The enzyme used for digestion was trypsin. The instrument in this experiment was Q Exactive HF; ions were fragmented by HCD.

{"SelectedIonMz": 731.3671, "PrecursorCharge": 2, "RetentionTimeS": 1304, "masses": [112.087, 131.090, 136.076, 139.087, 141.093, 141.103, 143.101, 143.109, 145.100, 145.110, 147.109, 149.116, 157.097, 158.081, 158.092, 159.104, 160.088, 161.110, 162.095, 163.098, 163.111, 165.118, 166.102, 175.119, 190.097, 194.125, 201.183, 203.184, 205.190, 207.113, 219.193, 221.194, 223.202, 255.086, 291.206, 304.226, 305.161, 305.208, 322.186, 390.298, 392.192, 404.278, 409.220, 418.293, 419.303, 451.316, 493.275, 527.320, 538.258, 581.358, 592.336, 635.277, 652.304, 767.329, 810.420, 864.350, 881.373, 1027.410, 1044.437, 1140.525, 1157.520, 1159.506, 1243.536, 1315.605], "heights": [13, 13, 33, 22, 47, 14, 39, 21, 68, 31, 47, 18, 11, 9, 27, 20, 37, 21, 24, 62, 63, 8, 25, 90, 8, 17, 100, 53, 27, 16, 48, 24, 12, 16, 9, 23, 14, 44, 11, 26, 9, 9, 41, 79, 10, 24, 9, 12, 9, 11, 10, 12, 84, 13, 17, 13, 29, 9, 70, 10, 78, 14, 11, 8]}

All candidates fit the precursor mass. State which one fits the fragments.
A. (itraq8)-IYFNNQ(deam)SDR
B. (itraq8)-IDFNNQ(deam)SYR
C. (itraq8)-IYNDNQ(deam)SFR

Selected: C, (itraq8)-IYNDNQ(deam)SFR. b and y ions matched in the spectrum: 5 for A, 3 for B and 12 for C.

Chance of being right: 0.98
Explained peaks: 175.119: y1 +R; 322.186: y2 +F; 409.220: y3 +S; 538.258: y4 +Q(deam); 652.304: y5 +N; 767.329: y6 +D; 881.373: y7 +N; 1044.437: y8 +Y; 418.293: b1 +(itraq8)-I; 581.358: b2 +Y; 810.420: b4 +ND; 1140.525: b7 +NQ(deam)S; 158.092: y1-NH3; 305.161: y2-NH3; 392.192: y3-NH3; 635.277: y5-NH3; 864.350: y7-NH3; 1027.410: y8-NH3; 390.298: a1; 112.087: R-NH3 immonium; 136.076: Y immonium